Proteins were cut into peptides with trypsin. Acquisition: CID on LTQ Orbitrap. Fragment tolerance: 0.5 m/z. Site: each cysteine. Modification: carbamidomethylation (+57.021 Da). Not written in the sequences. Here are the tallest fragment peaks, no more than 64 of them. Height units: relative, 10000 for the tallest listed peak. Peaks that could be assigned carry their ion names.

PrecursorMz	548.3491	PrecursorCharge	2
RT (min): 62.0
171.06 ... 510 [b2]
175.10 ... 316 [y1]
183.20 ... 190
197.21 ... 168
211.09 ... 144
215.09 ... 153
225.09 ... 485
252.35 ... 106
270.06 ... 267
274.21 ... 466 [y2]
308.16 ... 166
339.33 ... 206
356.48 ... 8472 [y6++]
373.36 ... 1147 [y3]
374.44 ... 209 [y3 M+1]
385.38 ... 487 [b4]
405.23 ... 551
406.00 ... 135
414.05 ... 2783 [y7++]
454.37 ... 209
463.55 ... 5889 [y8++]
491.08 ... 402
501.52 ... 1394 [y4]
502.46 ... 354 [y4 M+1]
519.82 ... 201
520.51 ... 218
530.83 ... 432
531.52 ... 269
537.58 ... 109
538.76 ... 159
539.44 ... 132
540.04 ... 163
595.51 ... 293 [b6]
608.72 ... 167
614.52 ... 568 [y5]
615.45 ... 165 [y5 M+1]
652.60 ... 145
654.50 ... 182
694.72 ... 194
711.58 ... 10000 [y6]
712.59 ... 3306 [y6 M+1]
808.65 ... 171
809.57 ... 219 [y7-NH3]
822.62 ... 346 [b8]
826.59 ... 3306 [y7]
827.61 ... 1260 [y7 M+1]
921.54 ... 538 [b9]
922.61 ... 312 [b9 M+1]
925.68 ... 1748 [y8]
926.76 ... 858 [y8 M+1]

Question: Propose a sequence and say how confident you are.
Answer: GIVDPLKVVR
Confidence: very strong, 99%
Other possibilities: none in contention

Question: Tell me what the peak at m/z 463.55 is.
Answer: m/z 463.55, ion y8++, the last 8 residues (VDPLKVVR), charge 2+.

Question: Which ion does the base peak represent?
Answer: The ion y6 accounts for m/z 711.58: the last 6 residues (PLKVVR), charge 1+.

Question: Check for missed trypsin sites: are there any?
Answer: After K7; 1 in total.